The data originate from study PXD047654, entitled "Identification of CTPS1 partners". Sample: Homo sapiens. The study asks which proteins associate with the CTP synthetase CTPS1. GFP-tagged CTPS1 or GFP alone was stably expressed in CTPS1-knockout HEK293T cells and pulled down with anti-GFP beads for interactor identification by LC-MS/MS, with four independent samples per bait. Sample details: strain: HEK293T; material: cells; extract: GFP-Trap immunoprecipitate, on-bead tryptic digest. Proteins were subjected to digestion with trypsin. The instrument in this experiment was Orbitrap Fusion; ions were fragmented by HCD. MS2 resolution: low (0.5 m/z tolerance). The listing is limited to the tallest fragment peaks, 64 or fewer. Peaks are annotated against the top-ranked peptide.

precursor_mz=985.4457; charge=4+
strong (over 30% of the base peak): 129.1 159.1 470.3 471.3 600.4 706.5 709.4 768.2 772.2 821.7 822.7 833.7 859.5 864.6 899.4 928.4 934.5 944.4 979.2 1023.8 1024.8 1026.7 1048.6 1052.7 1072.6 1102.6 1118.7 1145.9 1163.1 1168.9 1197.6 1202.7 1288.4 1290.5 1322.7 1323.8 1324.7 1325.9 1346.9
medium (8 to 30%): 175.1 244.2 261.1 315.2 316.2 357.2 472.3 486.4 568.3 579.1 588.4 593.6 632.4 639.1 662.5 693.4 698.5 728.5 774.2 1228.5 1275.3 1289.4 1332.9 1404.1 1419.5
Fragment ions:
* 175.1 = y1
* 261.1 = y5(2+)
* 934.5 = y9
* 1048.6 = y10
* 593.6 = y11(2+)
* 706.5 = y13(2+)
* 1026.7 = y19(2+)
* 1288.4 = y24(2+)
* 1419.5 = y26(2+)
* 357.2 = b3
* 600.4 = b5
* 1102.6 = b10
* 944.4 = b17(2+)
* 159.1 = immonium W
Possible sequences:
  LGWQDANSTEFDPTTSHPVVVDMPEHNPGQMGGTMR (90%)
Modifications: none | Share of listed intensity explained: 25% | Bond coverage: 11 of 35 | Source protein: CTP synthase 1 (CTPS1, P17812) | Position in protein: 414-449 | Protein's organism: Homo sapiens | Neutral mass: 3937.754 Da | Cleavage: one end was not made by the enzyme | Order not fixed by the main ion series: L1-W3, Q4-D5, A6-E10, F11-D12, P13-H17, P18-M23, P24-E25, P28-M31, G32-M35